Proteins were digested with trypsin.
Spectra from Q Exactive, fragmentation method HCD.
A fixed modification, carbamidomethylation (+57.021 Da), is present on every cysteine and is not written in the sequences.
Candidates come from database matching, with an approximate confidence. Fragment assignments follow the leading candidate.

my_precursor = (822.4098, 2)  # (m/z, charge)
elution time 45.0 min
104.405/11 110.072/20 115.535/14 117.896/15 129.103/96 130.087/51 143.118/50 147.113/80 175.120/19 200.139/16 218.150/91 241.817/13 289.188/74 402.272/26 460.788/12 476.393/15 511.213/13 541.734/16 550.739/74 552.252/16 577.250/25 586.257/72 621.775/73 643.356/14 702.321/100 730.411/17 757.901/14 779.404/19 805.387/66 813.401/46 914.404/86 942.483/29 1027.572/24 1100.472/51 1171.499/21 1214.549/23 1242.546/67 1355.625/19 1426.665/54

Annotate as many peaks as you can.
y1-H2O (129.103), y1-NH3 (130.087), y1 (147.113), y2-H2O (200.139), y2 (218.150), y3 (289.188), y4 (402.272), b10-H2O^2+ (541.734), b10^2+ (550.739), b11-H2O^2+ (577.250), b11^2+ (586.257), b12^2+ (621.775), b6 (702.321), y8 (730.411), precursor-H2O^2+ (813.401), b8 (914.404), y10 (942.483), b10 (1100.472), b11 (1171.499), a12 (1214.549), b12 (1242.546), b13 (1355.625), b14 (1426.665)

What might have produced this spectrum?
ERDLGMPDGEAALAAK
Probability: 99%

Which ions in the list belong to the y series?
y1, y2, y3, y4, y8 and y10.